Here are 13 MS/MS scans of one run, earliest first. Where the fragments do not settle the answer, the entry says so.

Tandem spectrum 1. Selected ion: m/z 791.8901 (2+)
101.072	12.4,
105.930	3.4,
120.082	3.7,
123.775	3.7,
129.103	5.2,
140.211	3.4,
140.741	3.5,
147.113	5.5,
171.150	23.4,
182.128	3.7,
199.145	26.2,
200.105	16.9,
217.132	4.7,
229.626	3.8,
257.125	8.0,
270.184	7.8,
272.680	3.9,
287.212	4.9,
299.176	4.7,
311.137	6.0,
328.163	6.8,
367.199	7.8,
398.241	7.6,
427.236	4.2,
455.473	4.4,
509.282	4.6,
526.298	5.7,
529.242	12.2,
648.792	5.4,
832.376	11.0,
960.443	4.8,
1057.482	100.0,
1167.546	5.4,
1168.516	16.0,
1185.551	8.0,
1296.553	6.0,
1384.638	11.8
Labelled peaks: no ion series assigned
Sequence: unassigned
Measured neutral mass: 1581.766 Da

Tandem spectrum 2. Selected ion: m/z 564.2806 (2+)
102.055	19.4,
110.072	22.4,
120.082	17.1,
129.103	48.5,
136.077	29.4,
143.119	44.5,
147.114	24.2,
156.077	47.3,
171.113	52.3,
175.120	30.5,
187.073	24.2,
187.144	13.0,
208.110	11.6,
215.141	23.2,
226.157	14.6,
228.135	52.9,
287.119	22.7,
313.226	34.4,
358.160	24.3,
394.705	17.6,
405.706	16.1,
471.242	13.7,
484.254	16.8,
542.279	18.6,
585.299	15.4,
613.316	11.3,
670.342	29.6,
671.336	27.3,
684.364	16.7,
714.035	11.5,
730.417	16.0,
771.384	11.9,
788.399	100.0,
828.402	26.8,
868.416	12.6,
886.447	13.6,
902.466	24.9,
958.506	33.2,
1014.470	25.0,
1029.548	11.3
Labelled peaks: imm. E at 102.055, imm. H at 110.072, a2 at 143.119, y1 at 156.077, b2 at 171.113, y2 at 287.119, y3 at 358.160, y9-H2O 2+ at 405.706, y4 at 471.242, y5 at 542.279, y6 at 613.316, y7 at 670.342, y8 at 771.384, y9 at 828.402, y11 at 1014.470
Sequence: LGEGTGAALAMH
Reliability: very high
Formula: C47H78N14O16S
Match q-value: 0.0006
Protein: Nicotinate-nucleotide--dimethylbenzimidazole phosphoribosyltransferase (cobT, A0A1M6EZJ1)
Measured neutral mass: 1126.547 Da

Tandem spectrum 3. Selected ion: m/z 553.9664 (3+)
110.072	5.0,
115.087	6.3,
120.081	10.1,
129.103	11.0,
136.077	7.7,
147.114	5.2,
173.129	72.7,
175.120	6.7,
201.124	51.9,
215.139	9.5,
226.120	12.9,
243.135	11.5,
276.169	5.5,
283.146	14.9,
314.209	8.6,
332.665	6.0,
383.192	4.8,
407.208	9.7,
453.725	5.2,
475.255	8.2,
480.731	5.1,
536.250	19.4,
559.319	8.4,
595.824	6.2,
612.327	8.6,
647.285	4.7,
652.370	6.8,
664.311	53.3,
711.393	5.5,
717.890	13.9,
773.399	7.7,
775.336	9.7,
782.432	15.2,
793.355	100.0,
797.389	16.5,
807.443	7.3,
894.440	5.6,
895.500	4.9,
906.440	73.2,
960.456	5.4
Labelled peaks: imm. H at 110.072, y1-H2O at 129.103, y1 at 147.114, b2 at 226.120, b6 2+ at 332.665, b7 2+ at 383.192, b9 2+ at 475.255, y11 2+ at 595.824, y5 at 612.327, y12 2+ at 652.370, y6 at 711.393, y13 2+ at 717.890, y14-NH3 2+ at 773.399, y7 at 782.432
Sequence: PQMIGHTLAVHDGRK
Reliability: low
Competing matches: PQMIGHTIAVHDGRK (low)
The sequence fits with Ile and with Leu.
Measured neutral mass: 1658.877 Da

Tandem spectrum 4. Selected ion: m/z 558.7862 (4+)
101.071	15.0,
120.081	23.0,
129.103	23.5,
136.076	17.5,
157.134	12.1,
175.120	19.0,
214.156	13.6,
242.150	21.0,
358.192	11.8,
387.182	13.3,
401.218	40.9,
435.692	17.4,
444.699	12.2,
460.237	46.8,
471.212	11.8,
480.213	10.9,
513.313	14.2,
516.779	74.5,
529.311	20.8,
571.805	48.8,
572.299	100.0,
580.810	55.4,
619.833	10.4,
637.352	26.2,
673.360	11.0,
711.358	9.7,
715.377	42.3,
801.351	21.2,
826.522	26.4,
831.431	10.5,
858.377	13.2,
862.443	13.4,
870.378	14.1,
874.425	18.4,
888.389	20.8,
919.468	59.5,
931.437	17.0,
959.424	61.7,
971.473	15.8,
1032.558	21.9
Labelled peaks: imm. Q at 101.071, imm. F at 120.081, imm. Y at 136.076, y1 at 175.120, internal IQ-CO at 214.156, internal IQ at 242.150, y6 2+ at 358.192, y3 at 401.218, b8-H2O 2+ at 435.692, b8 2+ at 444.699, y8 2+ at 460.237, b9-H2O 2+ at 471.212, b9 2+ at 480.213, y9 2+ at 516.779, y4 at 529.311, y10-H2O 2+ at 571.805, y10-NH3 2+ at 572.299, y10 2+ at 580.810, y11 2+ at 637.352, y6 at 715.377, b7 at 801.351, y7 at 862.443, b8-H2O at 870.378, b8 at 888.389, y8 at 919.468, a9 at 931.437, b9 at 959.424, y9 at 1032.558
Sequence: T[Dehydrated]PERDGYSAIQLGFGEKPER
Reliability: low
Competing matches: TPERD[Dehydrated]GYSAIQLGFGEKPER (very low); TPE[Dehydrated]RDGYSAIQLGFGEKPER (very low)
Too few site-determining ions to place the modification firmly.
Protein: Large ribosomal subunit protein uL3 (rplC, A0A1M6G7L0)
Measured neutral mass: 2231.116 Da

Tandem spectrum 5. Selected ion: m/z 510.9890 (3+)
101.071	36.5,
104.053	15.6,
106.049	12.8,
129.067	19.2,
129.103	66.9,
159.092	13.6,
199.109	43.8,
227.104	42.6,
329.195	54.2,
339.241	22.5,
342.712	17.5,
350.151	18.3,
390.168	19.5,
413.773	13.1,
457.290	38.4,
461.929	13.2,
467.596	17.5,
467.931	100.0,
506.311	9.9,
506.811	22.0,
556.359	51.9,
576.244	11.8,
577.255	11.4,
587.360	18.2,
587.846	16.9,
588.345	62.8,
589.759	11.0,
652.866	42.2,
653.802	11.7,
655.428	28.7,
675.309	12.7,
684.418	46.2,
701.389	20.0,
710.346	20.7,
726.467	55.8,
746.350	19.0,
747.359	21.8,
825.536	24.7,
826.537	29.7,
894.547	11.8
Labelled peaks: imm. M at 104.053, y1-H2O at 129.103, y6 2+ at 342.712, y5 at 587.360, y6 at 684.418, y8 at 894.547
Sequence: GLT[Dehydrated]IAAKPLPPVMIK
Reliability: very low
Measured neutral mass: 1529.945 Da

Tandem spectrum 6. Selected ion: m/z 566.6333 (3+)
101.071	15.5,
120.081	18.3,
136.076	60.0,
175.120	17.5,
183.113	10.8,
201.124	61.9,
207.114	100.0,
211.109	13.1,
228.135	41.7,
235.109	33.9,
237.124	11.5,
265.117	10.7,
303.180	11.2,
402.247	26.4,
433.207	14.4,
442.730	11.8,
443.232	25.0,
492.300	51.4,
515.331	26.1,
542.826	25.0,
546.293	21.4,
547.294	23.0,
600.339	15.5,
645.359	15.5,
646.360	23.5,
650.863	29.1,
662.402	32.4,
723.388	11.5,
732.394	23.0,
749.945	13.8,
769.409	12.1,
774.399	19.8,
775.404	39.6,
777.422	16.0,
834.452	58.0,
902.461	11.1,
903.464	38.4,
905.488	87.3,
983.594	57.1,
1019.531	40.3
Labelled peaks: imm. F at 120.081, imm. Y at 136.076, y1 at 175.120, a2 at 207.114, b2 at 235.109, y8 2+ at 492.300, y9 2+ at 542.826, y10 2+ at 600.339, y11 2+ at 650.863, y12-H2O 2+ at 723.388, y12 2+ at 732.394, y8 at 983.594
Sequence: SFYTDTPEEIKLVR
Reliability: high
Formula: C77H120N18O25
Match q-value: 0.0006
Protein: Formate--tetrahydrofolate ligase (fhs, A0A1M6DXT7)
Measured neutral mass: 1696.878 Da

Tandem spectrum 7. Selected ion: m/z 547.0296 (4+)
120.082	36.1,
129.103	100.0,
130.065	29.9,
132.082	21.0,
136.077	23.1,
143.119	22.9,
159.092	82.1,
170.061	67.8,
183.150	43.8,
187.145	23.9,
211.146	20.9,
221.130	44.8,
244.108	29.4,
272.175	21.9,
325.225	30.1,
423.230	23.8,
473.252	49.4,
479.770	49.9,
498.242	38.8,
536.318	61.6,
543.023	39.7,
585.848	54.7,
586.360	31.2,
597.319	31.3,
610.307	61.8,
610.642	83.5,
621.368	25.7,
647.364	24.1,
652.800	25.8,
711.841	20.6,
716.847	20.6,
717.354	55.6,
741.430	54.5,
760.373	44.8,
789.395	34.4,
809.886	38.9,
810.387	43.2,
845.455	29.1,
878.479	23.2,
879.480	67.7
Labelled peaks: imm. Y at 136.077, imm. W at 159.092, b2 at 244.108, y8 2+ at 473.252, y4 at 498.242, y5 at 597.319, y15 3+ at 610.307, y15 3+ isotope at 610.642, y11 2+ at 652.800, y12 2+ at 716.847, y6 at 760.373, y13 2+ at 809.886, y13 2+ isotope at 810.387
Sequence: WGLPIWKDEN[Deamidated]GKYVHEGR
Reliability: high
Formula: C101H145N27O28
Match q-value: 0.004
Measured neutral mass: 2184.089 Da

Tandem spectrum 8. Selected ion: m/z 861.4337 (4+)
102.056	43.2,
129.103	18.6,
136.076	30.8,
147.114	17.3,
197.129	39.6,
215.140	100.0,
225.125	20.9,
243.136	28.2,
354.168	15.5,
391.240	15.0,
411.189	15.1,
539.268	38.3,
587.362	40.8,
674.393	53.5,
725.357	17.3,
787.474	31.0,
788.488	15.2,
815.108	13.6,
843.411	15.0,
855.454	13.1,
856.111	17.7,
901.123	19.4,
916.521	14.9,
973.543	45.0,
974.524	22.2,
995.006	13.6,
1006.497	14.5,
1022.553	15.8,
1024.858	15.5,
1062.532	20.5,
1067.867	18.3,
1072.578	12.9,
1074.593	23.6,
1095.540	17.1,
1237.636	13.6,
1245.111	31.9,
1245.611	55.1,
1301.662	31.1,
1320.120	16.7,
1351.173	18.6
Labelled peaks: a1 at 102.056, y1-H2O at 129.103, imm. Y at 136.076, y1 at 147.114, internal PV at 197.129, a2 at 215.140, b2-H2O at 225.125, b2 at 243.136, b3-H2O at 354.168, y3 at 391.240, b4-H2O at 411.189, y5 at 587.362, y6 at 674.393, b7-H2O at 725.357, y7 at 787.474, y8 at 916.521, y9 at 973.543, y10 at 1074.593
Sequence: ELEGSNIVLGAQNM[Oxidation]HHAEEGAYTGEISPVMLK via the M+2 peak
Reliability: low
Competing matches: ELEGSNIVLGAQNMH[Oxidation]HAEEGAYTGEISPVMLK via the M+2 peak (very low); ELEGSNIVLGAQNMHH[Oxidation]AEEGAYTGEISPVMLK via the M+2 peak (very low); ELEGSN[Deamidated]IVLGAQNM[Oxidation]HHAEEGAYTGEISPVMLK via the M+1 peak (very low)
Protein: Triosephosphate isomerase (tpiA, A0A1M6C4Q7)
Measured neutral mass: 3441.706 Da (M+2 peak)

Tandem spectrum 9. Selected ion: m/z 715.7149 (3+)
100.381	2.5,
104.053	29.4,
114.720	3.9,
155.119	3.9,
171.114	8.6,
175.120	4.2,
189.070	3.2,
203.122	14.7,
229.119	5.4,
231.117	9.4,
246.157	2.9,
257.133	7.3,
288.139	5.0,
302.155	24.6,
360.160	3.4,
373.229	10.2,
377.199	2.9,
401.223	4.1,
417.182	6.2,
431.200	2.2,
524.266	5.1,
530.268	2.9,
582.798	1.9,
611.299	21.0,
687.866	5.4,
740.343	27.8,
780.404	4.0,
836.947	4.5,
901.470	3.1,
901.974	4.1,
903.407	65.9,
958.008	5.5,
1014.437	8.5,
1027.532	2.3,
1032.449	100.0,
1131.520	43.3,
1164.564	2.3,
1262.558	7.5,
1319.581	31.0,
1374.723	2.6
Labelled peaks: imm. M at 104.053, a2 at 203.122, b2 at 231.117, y9 2+ at 582.798, y11 2+ at 687.866, y13 2+ at 780.404, y14 2+ at 836.947, y15 2+ at 901.470, y15 2+ isotope at 901.974, y16 2+ at 958.008, y8 at 1027.532, y11 at 1374.723
Sequence: VMLELGQPLHAFDYDRLK
Reliability: high
Formula: C98H153N25O27S
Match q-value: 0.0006
Protein: Phenylalanine--tRNA ligase beta subunit (pheT, A0A1M6F6K9)
Measured neutral mass: 2144.123 Da

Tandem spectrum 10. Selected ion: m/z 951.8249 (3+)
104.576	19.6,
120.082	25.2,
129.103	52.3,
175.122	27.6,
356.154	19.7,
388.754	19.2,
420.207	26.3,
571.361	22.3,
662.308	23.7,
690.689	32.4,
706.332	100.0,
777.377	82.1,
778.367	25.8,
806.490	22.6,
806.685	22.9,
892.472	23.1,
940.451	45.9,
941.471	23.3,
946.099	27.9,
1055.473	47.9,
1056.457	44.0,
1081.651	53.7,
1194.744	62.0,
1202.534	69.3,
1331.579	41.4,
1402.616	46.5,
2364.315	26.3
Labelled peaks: imm. F at 120.082, y1 at 175.122, y3 at 420.207, b5 at 571.361, y6 at 706.332, y7 at 777.377, y8 at 940.451, y9 at 1055.473, b11 at 1081.651, b12 at 1194.744, y10 at 1202.534, y11 at 1331.579, y12 at 1402.616
Sequence: KVMVIGSGPIVIGQAAEFDYAGTQAC[Propionamide]R via the M+1 peak
Reliability: high
Formula: C125H202N34O38S2
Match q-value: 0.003
Measured neutral mass: 2852.453 Da (M+1 peak)

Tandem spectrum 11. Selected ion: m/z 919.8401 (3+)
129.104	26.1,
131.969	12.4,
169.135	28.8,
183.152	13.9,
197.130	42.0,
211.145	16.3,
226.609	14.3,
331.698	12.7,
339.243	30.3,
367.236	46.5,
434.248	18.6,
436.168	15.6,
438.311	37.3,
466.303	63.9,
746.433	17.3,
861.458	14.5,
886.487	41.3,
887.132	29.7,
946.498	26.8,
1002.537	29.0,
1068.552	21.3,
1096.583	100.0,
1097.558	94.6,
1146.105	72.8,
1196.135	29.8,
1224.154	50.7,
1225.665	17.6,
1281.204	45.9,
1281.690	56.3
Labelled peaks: y1-H2O at 129.104, a2 at 169.135, internal PL-CO at 183.152, b2 at 197.130, internal PL at 211.145, a4 at 339.243, b4 at 367.236, y3 at 434.248, a5 at 438.311, b5 at 466.303, y7 at 746.433, y8 at 861.458, y25 3+ at 886.487, y18 2+ at 1002.537, b21-NH3 2+ at 1068.552, y20 2+ at 1096.583, y21 2+ at 1146.105, y23 2+ at 1224.154
Sequence: VPLGVVGMIYEARPNVTVDAAGLC[Propionamide]LK via the M+1 peak
Reliability: high
Formula: C123H206N32O35S2
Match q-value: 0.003
Protein: Gamma-glutamyl phosphate reductase (proA, A0A1M6FHS5)
Measured neutral mass: 2756.498 Da (M+1 peak)

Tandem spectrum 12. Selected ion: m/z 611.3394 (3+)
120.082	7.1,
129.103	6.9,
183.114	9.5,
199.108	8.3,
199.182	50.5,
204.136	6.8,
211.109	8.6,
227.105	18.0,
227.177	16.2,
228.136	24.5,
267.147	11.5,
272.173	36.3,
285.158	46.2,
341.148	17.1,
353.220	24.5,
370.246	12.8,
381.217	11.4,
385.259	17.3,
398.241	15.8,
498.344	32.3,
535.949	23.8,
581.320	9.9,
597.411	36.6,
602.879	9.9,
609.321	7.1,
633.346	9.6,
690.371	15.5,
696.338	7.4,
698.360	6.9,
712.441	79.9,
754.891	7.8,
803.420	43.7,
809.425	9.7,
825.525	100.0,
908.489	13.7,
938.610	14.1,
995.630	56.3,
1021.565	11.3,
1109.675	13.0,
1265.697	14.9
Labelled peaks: imm. F at 120.082, y1-H2O at 129.103, a2 at 199.182, y2 at 204.136, b2 at 227.177, internal AGV at 228.136, internal AGVG at 285.158, internal PEN at 341.148, y15 3+ at 535.949, y12 2+ at 633.346, y13 2+ at 690.371, y7 at 696.338, internal PENPFI at 698.360, y14 2+ at 754.891, y15 2+ at 803.420, y8 at 809.425, y9 at 908.489, y10 at 1021.565, y12 at 1265.697
Sequence: ILPENPFIVLDQAGVGK with a sodium ion in place of a proton (+21.982 Da); the site is not settled
Reliability: high
Protein: Pyruvate, phosphate dikinase (SAMN02745219_00017, A0A1M6A5N3)
Measured neutral mass: 1830.996 Da

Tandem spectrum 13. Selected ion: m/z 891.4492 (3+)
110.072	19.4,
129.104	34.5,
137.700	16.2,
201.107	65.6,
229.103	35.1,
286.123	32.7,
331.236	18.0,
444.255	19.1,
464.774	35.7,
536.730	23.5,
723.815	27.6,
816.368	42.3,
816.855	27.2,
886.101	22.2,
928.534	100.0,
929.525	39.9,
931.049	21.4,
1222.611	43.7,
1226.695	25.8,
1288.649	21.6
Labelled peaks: imm. H at 110.072, y1-H2O at 129.104, a2 at 201.107, b2 at 229.103, b3 at 286.123, y3 at 331.236, y9 2+ at 464.774, b12 2+ at 723.815, b15 2+ at 816.368, y9 at 928.534, y23 2+ at 1222.611, y13 at 1226.695
Sequence: PMGPFFM[Oxidation]QDLHEAGGIPAVMAQLAK
Reliability: moderate
Competing matches: PMGPFFMQDLH[Oxidation]EAGGIPAVMAQLAK (very low); PMGP[Oxidation]FFMQDLHEAGGIPAVMAQLAK (very low)
Too few site-determining ions to place the modification firmly.
Protein: Dihydroxy-acid dehydratase (ilvD, A0A6N7INU7)
Measured neutral mass: 2671.326 Da

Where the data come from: The sample was sourced from Desulfofundulus sp. TPOSR. Conditions of this sample: strain: TPOSR (DSM 110707); genome: GCF_011393055.1; material: cells; treatment: lactate (20 mM) as electron donor; time: mid-exponential phase. Proteolytic enzyme: trypsin. Data were collected with HCD fragmentation on Orbitrap Exploris 480.